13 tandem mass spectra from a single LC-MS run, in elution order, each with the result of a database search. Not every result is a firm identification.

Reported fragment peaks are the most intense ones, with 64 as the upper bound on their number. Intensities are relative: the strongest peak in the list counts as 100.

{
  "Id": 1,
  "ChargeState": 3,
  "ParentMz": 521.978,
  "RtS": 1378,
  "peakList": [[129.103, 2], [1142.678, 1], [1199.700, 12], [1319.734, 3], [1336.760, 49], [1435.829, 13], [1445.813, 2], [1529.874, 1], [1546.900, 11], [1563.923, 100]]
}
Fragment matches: [(1142.678, "y11"), (1199.700, "y12"), (1336.760, "y13"), (1435.829, "y14"), (1319.734, "y13-17"), (1563.923, "precursor")]
Candidate peptides: {"KVHGSLARAGKVRGQ": 0.90}

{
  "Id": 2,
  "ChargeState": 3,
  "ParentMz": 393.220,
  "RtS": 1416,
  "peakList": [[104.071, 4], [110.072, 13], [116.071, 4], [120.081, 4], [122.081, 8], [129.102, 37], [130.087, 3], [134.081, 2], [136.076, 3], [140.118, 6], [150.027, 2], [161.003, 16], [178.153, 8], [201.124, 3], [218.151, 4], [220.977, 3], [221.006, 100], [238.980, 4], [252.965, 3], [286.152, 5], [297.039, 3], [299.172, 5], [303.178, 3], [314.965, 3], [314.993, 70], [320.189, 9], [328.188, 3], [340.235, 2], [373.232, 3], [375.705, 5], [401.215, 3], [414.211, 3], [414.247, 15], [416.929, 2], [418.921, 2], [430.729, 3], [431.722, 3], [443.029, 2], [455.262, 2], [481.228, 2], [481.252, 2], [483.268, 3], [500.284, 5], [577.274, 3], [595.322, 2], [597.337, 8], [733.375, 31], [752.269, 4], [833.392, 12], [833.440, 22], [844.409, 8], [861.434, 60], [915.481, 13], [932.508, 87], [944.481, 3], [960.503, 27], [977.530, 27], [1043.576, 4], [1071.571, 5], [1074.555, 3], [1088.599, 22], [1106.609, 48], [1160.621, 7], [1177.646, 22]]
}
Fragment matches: [(218.151, "y2"), (286.152, "b2"), (414.211, "b3"), (577.274, "b4"), (733.375, "b5"), (861.434, "b6"), (960.503, "b7"), (1088.599, "b8"), (201.124, "y2-17"), (844.409, "b6-17"), (1071.571, "b8-17"), (833.440, "a6"), (932.508, "a7"), (1177.646, "precursor"), (136.076, "immonium Y")]
Candidate peptides: {"REQYRQVKA": 0.99}

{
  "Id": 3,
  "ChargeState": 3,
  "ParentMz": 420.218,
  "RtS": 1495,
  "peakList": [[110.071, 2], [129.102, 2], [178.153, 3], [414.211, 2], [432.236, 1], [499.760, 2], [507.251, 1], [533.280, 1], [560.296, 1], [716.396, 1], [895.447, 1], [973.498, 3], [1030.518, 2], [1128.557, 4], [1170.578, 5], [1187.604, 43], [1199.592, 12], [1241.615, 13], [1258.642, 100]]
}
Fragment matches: [(432.236, "y3"), (560.296, "y4"), (716.396, "y5"), (973.498, "y7"), (414.211, "b3"), (507.251, "b7(2+)"), (1258.642, "precursor")]
Candidate peptides: {"REQERQWRA": 0.90}

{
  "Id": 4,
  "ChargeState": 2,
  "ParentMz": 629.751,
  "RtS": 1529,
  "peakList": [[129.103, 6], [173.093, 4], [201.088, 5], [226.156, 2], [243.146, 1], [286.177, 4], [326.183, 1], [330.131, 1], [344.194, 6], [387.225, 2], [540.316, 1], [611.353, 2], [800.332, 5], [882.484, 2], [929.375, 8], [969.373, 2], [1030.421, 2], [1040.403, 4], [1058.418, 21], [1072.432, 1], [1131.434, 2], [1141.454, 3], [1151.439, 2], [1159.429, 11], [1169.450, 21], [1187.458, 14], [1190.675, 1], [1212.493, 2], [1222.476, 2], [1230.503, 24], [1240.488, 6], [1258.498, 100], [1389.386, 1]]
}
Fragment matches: nothing assigned
Candidate peptides: unidentified

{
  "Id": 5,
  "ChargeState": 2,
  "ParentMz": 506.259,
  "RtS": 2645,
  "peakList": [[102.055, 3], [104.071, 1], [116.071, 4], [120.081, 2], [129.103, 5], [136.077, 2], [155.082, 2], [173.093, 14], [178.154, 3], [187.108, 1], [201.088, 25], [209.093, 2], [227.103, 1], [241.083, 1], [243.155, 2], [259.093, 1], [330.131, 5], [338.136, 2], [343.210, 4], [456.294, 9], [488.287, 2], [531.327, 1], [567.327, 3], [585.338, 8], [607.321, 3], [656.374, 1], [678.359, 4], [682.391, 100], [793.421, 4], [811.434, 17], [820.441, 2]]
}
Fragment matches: [(187.108, "y2"), (585.338, "y5"), (682.391, "y6"), (811.434, "y7"), (201.088, "b2"), (330.131, "b3"), (567.327, "y5-18"), (793.421, "y7-18"), (678.359, "b6-18"), (173.093, "a2"), (209.093, "internal-EP-18"), (227.103, "internal-EP"), (241.083, "internal-EE-18"), (259.093, "internal-EE"), (102.055, "immonium E")]
Candidate peptides: {"AEEPRLEPA": 0.90}

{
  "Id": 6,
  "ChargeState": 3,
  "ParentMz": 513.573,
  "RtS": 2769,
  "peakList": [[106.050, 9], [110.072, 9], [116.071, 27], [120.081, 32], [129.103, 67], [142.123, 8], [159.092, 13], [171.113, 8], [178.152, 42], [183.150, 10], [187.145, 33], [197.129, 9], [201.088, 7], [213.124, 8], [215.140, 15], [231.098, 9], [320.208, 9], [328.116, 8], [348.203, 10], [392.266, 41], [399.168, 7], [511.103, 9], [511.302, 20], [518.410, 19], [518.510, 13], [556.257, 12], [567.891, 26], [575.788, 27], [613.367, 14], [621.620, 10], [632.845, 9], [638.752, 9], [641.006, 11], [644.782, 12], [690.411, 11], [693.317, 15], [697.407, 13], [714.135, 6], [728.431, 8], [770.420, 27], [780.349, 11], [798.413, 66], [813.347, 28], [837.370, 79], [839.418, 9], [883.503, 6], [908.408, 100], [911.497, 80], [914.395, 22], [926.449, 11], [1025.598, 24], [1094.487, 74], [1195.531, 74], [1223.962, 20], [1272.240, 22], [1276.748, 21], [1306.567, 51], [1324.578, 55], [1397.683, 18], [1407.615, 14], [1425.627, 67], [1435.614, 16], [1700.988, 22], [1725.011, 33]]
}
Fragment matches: [(556.257, "y4"), (693.317, "y5"), (780.349, "y6"), (837.370, "y7"), (908.408, "y8"), (1094.487, "y9"), (1195.531, "y10"), (1324.578, "y11"), (1425.627, "y12"), (215.140, "b2"), (1306.567, "y11-18"), (1407.615, "y12-18"), (197.129, "b2-18"), (187.145, "a2"), (110.072, "immonium H"), (159.092, "immonium W")]
Candidate peptides: {"LTETWAGSHSMRY": 0.99}

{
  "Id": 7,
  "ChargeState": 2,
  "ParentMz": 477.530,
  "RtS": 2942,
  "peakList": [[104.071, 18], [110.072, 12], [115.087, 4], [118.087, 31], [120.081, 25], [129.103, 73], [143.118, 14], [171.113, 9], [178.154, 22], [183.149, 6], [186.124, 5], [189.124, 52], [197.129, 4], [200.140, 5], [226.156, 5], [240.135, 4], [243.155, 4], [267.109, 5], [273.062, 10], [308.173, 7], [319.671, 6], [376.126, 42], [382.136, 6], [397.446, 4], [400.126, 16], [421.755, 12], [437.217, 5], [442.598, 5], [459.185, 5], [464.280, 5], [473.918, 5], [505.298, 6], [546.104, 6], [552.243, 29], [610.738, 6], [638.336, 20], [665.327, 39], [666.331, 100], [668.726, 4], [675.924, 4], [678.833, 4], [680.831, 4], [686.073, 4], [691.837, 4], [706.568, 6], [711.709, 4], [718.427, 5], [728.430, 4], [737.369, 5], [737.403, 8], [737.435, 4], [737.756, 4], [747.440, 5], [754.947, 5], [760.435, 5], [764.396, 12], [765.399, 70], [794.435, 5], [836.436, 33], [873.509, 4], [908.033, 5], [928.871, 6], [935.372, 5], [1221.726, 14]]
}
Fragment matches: nothing assigned
Candidate peptides: unassigned

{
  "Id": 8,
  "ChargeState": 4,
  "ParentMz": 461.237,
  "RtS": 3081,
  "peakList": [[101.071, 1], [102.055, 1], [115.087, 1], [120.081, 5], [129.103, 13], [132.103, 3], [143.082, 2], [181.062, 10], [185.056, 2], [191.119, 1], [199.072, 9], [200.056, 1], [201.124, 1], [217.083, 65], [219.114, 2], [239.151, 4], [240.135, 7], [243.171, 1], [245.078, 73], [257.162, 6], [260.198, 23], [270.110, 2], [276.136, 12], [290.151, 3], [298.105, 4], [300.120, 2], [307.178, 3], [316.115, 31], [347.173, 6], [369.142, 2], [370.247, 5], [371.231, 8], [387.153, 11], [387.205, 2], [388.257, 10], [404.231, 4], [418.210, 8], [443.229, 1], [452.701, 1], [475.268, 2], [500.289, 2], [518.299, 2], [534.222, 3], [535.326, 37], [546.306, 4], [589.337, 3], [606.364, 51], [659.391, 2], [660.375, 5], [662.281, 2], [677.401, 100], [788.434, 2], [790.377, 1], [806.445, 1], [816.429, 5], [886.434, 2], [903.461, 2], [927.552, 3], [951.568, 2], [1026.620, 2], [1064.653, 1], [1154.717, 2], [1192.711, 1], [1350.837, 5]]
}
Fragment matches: nothing assigned
Candidate peptides: unidentified
Several fragments fit a peptide of similar m/z: DEAAFQKL (2+), giving y1 132.103, b2 245.078, y2 260.198, b3 316.115, b4 387.153, y3 388.257, b5 534.222, y4 535.326, y5 606.364, b6 662.281, y6 677.401, b7 790.377, y7 806.445

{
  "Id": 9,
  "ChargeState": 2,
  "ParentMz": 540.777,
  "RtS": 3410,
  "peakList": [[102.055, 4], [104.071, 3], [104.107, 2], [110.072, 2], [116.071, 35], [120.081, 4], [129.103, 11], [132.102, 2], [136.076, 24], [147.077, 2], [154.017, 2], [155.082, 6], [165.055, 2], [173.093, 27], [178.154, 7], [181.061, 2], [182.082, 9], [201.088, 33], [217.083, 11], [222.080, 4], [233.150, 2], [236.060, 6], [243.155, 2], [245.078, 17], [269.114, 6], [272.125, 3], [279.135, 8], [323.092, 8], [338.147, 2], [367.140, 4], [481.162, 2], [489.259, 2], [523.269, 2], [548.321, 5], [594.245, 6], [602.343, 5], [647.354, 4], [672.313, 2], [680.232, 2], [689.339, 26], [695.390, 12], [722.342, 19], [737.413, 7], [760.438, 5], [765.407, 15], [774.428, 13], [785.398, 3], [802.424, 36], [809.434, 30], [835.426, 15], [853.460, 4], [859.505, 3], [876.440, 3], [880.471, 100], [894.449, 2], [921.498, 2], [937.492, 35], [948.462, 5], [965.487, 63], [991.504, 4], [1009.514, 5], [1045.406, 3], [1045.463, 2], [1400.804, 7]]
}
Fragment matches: [(116.071, "y1"), (279.135, "y2"), (548.321, "y4"), (695.390, "y5"), (809.434, "y6"), (880.471, "y7"), (1009.514, "y8"), (201.088, "b2"), (272.125, "b3"), (689.339, "b6"), (802.424, "b7"), (965.487, "b8"), (991.504, "y8-18"), (672.313, "b6-17"), (785.398, "b7-17"), (948.462, "b8-17"), (173.093, "a2"), (774.428, "a7"), (937.492, "a8"), (489.259, "internal-ANFR"), (102.055, "immonium E"), (120.081, "immonium F"), (136.076, "immonium Y")]
Candidate peptides: {"AEANFRIYP": 0.99}

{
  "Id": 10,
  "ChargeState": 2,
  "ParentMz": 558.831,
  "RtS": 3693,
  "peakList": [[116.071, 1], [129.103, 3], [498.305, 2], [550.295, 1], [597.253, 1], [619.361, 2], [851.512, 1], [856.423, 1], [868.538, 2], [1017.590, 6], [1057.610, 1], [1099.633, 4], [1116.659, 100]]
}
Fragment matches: [(619.361, "y5"), (498.305, "b4"), (868.538, "b7"), (851.512, "b7-17"), (1116.659, "precursor")]
Candidate peptides: {"RLIDTLRMV": 0.90}

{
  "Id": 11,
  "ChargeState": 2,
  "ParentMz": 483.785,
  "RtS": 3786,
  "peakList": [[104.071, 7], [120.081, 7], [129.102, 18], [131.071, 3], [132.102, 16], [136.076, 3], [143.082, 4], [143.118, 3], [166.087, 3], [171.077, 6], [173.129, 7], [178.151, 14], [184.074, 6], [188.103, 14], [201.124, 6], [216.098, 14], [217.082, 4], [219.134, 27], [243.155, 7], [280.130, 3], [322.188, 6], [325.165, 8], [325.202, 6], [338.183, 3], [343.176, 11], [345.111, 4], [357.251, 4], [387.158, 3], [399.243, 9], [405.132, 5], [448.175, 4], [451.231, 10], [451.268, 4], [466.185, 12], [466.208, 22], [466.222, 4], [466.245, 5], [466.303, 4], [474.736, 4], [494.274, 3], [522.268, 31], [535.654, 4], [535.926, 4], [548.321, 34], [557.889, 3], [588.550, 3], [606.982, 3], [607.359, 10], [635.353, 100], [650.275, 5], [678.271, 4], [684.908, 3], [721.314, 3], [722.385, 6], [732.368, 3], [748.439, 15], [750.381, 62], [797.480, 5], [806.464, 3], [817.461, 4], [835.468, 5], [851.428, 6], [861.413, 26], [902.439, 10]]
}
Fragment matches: [(132.102, "y1"), (219.134, "y2"), (322.188, "b3"), (451.231, "b4"), (522.268, "b5"), (635.353, "b6"), (748.439, "b7"), (835.468, "b8"), (201.124, "y2-18"), (817.461, "b8-18"), (494.274, "a5"), (607.359, "a6")]
Candidate peptides: {"ALHEAILSI": 0.95}
Looks chimeric with: NTDSPLRY (2+), giving b2 216.098, y2 338.183, y3 451.268, y4 548.321, y6 750.381, y7 851.428

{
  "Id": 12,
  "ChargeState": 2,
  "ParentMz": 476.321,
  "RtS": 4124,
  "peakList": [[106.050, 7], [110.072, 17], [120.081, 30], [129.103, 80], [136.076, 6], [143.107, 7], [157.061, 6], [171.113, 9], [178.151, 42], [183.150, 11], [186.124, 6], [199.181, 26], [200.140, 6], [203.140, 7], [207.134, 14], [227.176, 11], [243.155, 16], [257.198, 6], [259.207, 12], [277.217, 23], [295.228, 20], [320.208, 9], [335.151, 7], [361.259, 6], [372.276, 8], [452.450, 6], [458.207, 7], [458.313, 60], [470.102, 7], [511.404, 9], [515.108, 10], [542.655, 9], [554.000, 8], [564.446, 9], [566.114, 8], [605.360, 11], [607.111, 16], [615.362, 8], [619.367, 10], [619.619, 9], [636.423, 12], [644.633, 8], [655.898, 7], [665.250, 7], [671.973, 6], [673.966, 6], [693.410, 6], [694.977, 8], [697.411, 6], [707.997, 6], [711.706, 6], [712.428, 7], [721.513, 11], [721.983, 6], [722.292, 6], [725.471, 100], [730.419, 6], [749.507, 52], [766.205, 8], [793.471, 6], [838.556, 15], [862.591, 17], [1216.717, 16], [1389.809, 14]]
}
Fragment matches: nothing assigned
Candidate peptides: unknown

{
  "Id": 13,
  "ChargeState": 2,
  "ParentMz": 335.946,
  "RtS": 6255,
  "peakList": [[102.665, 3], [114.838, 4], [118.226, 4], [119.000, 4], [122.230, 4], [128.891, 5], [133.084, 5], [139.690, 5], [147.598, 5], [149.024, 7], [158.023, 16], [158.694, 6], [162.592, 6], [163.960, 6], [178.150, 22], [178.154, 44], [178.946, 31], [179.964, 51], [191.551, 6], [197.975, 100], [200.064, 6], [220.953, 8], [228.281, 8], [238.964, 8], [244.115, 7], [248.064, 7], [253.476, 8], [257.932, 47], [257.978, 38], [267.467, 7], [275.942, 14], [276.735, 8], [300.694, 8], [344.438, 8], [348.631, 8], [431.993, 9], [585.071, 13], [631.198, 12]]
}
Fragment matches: nothing assigned
Candidate peptides: unknown

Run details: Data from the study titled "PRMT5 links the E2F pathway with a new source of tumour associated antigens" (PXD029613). The sample under study is from Homo sapiens. Immunopeptidomics of HLA class I peptides from HCT116 colon cancer cells treated with the PRMT5 inhibitor T1-44 or DMSO vehicle. The aim is to find retained-intron-derived peptides presented on MHC class I after PRMT5 inhibition. HLA class I complexes immunoprecipitated with W6/32 antibody, eluted with acetic acid, peptides separated on ProSwift RP-1S into two pooled fractions (even/odd), label-free, Orbitrap Fusion Lumos. The sample: strain: HCT116; material: colon cancer cells. Enzyme field: none; sample not digested. Recorded on Orbitrap Fusion Lumos.